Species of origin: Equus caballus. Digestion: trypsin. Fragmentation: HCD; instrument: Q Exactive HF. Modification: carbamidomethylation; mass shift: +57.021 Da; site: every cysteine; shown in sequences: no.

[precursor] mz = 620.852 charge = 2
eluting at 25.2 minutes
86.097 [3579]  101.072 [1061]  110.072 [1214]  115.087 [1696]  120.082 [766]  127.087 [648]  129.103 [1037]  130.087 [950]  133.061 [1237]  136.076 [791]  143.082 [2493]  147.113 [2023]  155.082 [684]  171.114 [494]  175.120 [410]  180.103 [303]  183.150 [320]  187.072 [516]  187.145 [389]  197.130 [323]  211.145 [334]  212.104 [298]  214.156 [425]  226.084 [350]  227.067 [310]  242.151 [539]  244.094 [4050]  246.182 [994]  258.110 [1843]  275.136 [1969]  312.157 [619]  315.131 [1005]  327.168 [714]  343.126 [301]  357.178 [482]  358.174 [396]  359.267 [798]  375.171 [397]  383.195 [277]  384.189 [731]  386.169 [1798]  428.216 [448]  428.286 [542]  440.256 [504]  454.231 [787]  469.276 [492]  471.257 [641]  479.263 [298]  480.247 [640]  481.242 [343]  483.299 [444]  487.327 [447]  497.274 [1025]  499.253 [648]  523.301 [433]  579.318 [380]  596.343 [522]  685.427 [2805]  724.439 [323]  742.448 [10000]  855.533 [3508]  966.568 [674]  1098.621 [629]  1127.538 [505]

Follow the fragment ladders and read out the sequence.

From precursor m/z 620.852 and charge 2+, the neutral mass comes to 1239.689 Da.

Take water plus a proton (19.018) as the start and read the y series from the C-terminus:
y1 147.113: +128.095 = K
y2 246.182: +99.069 = V
y3 359.267: +113.085 = L/I
y4 487.327: +128.060 = Q
y6 685.427: +198.100 = a gap that fits P + T (order open)
y7 742.448: +57.021 = G
y8 855.533: +113.085 = L/I
y10 1098.621: +243.088 = a gap that fits D + Q, or E + N, or G + W (order open)
MH+ minus the last y ion: 142.08 = maybe A + A

b ions in order from the N-terminus, measured from a proton (1.007):
b2 143.082: +142.075 = maybe A + A
b3 258.110: +115.028 = D
b4 386.169: +128.059 = Q
b5 499.253: +113.084 = L/I

From these steps alone: [142.075]DQLG[198.100]QLVK. Each L may be isoleucine.

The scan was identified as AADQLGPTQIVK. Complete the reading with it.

- AA: calculated 142.074, observed 142.075
- PT: calculated 198.100, observed 198.100
Total: 1239.682 Da calculated, 1239.689 Da from the precursor.

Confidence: very high
Peak labels: y_7+ at 742.448 | int DQ at 244.094 | imm(L/I) at 86.097 | y_8+ at 855.533 | y_6+ at 685.427 | b_2+ at 143.082 | y_1+ at 147.113 | b_3+ at 258.110 | b_4+ at 386.169 | a_2+ at 115.087 | imm(Q) at 101.072 | y_1-H2O+ at 129.103 | int ADQ at 315.131 | y_2+ at 246.182 | y_1-NH3+ at 130.087 | y_3+ at 359.267 | int GPTQ at 384.189 | int PTQ at 327.168 | int GP at 155.082 | y_9-NH3+ at 966.568 | int GP-CO at 127.087 | b_5+ at 499.253 | a_5+ at 471.257 | y_10+ at 1098.621 | int QL at 242.151 | int AD at 187.072 | int LG at 171.114 | int DQL at 357.178 | int ADQL at 428.216 | y_4+ at 487.327 | y_9-H2O++ at 483.299 | int QL-CO at 214.156 | a_4+ at 358.174 | b_5-H2O+ at 481.242 | y_7-H2O+ at 724.439